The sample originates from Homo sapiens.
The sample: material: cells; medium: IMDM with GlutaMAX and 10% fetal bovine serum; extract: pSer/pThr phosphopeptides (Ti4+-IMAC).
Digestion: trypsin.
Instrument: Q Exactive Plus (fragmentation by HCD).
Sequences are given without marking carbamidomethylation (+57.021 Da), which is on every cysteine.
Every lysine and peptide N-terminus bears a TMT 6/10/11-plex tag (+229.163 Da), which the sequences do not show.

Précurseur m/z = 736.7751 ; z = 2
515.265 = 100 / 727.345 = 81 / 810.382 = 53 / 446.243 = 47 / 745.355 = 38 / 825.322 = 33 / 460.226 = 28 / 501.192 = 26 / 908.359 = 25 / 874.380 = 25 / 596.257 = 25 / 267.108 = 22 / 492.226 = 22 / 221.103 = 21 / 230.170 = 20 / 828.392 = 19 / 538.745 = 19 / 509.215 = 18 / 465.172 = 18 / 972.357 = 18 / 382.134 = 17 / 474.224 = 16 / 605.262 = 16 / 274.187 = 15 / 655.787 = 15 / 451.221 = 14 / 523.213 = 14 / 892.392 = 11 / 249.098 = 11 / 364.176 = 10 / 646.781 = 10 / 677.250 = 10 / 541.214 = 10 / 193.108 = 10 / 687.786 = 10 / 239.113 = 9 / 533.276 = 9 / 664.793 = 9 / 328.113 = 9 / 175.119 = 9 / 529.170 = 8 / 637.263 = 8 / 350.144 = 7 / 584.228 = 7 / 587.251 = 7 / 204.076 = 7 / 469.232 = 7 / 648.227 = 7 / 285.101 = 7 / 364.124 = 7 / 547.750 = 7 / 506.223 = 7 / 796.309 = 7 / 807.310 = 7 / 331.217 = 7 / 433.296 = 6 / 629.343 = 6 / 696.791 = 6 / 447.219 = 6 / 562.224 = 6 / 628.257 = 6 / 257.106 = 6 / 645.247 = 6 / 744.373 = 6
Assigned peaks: 501.19 (y4), 648.23 (y5 +M(ox)), 382.13 (y6++ +D), 331.22 (b1 +T), 446.24 (b2 +D), 825.32 (b5 +S(ph)PD), 972.36 (b6 +M(ox)), 677.25 (b9++ +HED), 584.23 (y5-CH4SO), 796.31 (y7-CH4SO), 465.17 (y8-H3PO4++), 515.27 (b3-H3PO4), 727.35 (b5-H3PO4), 807.31 (b5-H2O), 874.38 (b6-H3PO4), 908.36 (b6-CH4SO), 506.22 (b7-H3PO4++), 628.26 (b9-H3PO4++), 687.79 (prec-H3PO4++), 529.17 (int(DM(ox)HE)), 230.17 (cleaved tag)
Proposed sequence: TDS(ph)PDM(ox)HEDT
Assignment confidence: 99%
Modified residues: phosphorylation on S3 and oxidation on M6
Elemental formula: C52[13C]4H87N13[15N]O28PS
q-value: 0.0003
Protein match: DET1- and DDB1-associated protein 1 (DDA1, Q9BW61)
Observed mass: 1471.536 Da
Residues whose order the peaks leave open: S3-P4, H7-D9